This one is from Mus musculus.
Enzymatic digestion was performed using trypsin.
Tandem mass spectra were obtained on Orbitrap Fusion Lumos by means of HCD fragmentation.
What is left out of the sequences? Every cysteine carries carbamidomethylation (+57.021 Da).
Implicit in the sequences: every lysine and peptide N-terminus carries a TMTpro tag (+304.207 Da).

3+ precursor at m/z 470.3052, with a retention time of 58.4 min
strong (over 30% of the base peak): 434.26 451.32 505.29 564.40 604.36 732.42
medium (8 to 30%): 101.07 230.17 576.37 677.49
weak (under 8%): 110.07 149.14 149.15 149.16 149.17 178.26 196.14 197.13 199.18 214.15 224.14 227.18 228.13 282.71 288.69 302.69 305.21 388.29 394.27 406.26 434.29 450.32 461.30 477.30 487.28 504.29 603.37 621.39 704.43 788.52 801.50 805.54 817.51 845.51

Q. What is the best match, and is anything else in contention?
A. EAVQLLK
Confidence: confident

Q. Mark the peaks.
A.
101.07	immonium Q
199.18	int. LL-CO
227.18	int. LL
228.13	int. VQ
282.71	y2++
305.21	intact tag
406.26	a1
434.26	b1
434.29	y1-NH3
451.32	y1
477.30	a2
487.28	b2-H2O
505.29	b2
564.40	y2
576.37	a3
604.36	b3
677.49	y3
704.43	a4
732.42	b4
788.52	y4-NH3
805.54	y4
817.51	a5
845.51	b5

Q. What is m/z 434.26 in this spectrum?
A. What appears at m/z 434.26 is b1, namely the first residue (E), charge 1+.

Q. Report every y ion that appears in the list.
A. y1, y2, y3 and y4.

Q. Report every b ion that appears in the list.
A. b1, b2, b3, b4 and b5.

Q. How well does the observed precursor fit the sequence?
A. The theoretical m/z is 470.3055, which gives an error of -0.6 ppm.